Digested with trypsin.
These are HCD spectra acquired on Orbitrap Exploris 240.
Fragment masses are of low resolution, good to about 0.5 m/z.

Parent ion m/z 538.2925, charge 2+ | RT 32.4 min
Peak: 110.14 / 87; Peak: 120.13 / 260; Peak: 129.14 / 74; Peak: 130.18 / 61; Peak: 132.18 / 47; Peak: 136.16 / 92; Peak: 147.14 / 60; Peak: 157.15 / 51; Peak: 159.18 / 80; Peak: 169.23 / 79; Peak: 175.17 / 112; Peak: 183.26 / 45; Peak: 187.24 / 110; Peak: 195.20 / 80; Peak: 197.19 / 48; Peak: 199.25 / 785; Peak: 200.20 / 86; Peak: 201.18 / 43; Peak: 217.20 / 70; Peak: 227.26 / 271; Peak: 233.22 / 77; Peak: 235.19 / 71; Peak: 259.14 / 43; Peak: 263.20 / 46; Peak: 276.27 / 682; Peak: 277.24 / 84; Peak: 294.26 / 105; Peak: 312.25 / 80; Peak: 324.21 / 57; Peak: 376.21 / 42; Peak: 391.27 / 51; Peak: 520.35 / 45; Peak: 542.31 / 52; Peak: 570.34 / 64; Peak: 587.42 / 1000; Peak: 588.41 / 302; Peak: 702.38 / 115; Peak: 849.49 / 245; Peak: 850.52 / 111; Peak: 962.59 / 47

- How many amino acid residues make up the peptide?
  It has 9 residues.

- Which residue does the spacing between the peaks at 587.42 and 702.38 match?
  Measured gap 114.96 versus residue mass 115.03: a match to aspartate (D).

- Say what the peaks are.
  587.42 [y5]; 199.25 [a2]; 276.27 [y2]; 588.41 [y5 isotope]; 227.26 [b2]; 120.13 [imm F]; 849.49 [y7]; 702.38 [y6]; 175.17 [y1]; 850.52 [y7 isotope]; 294.26 [y5²⁺]; 570.34 [y5-NH3]; 391.27 [y3]; 157.15 [y1-H2O]; 962.59 [y8]; 259.14 [y2-NH3]

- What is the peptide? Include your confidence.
  LLFDPVDTR
Confidence: 99%